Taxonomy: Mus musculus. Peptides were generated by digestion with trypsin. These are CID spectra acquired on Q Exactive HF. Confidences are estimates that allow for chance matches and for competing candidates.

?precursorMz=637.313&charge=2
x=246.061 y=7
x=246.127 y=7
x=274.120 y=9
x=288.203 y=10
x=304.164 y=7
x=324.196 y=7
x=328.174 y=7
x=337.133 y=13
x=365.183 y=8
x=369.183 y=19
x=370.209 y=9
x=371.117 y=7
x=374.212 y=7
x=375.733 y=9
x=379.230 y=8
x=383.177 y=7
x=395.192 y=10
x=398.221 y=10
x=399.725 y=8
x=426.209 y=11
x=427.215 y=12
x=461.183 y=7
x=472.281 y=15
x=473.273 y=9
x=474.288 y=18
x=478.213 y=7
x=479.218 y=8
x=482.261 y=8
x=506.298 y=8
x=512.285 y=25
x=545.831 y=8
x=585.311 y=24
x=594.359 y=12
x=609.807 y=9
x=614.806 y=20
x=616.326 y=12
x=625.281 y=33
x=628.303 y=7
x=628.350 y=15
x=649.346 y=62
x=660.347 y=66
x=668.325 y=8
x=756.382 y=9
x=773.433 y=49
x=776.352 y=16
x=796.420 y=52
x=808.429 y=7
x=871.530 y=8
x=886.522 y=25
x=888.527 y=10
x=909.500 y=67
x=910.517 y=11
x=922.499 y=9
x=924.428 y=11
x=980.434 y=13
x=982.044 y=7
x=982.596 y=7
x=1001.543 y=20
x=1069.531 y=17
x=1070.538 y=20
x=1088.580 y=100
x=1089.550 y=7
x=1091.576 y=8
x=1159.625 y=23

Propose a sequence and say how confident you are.
  (+57.02)-FC(+57.02)LFHAFFK [fairly high]

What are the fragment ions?
a2 337.133, int LFH 398.221, b3 478.213, y4 512.285, b4 625.281, p-H2O++ 628.303, y5 649.346, y6 796.420, y7 909.500, y8 1069.531, y8 M+1 1070.538

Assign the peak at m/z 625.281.
What appears at m/z 625.281 is b4, namely the first 4 residues (FCLF), charge 1+.

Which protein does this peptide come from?
Myb-binding protein 1A (Mybbp1a, Q7TPV4), residues 476 to 484.

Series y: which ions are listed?
y4, y5, y6, y7 and y8.